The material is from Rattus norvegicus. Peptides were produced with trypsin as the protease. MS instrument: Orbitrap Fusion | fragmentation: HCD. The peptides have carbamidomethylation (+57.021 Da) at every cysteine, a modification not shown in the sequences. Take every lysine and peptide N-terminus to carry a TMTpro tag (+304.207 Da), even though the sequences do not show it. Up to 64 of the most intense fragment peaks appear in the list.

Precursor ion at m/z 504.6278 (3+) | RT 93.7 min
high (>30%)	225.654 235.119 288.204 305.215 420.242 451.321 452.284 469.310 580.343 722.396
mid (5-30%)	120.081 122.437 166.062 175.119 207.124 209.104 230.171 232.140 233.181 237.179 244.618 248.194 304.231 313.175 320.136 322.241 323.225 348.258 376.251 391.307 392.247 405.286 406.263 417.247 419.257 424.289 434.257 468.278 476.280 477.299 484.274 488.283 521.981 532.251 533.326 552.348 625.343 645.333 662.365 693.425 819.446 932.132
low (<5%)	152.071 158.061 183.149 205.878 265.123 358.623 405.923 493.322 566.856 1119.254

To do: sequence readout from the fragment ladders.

Precursor neutral mass is 1510.862 Da (m/z 504.6278, charge state 3+).

y series, read from the C-terminus, beginning at water plus a proton (19.018):
y1 175.119: +156.101 = R
y2 288.204: +113.085 = L/I
y3 417.247: +129.043 = E
y4 488.283: +71.036 = A
y5 625.343: +137.060 = H
y6 722.396: +97.053 = P
y7 819.446: +97.050 = P
Whole peptide (MH+) minus the last y ion: 692.42 = a gap that this step does not resolve

From a start of one proton (1.007), the b ions read from the N-terminal end:
b1 452.284: +451.277 = F with the terminal +304.21
b2 580.343: +128.059 = Q
b3 693.425: +113.082 = L/I

The matched peptide is FQIPPHAELR, calculated mass 1510.858 Da. Telling L from I takes more than these masses.

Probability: 0.99
Matched peaks: 175.119 y(1) | 288.204 y(2) | 417.247 y(3) | 488.283 y(4) | 625.343 y(5) | 313.175 y(5) 2+ | 722.396 y(6) | 819.446 y(7) | 452.284 b(1) | 580.343 b(2) | 693.425 b(3) | 424.289 a(1) | 552.348 a(2) | 207.124 int. PH-CO | 209.104 int. HA | 235.119 int. PH | 532.251 int. PPHAE | 645.333 int. PPHAEL | 120.081 immonium F | 305.215 whole tag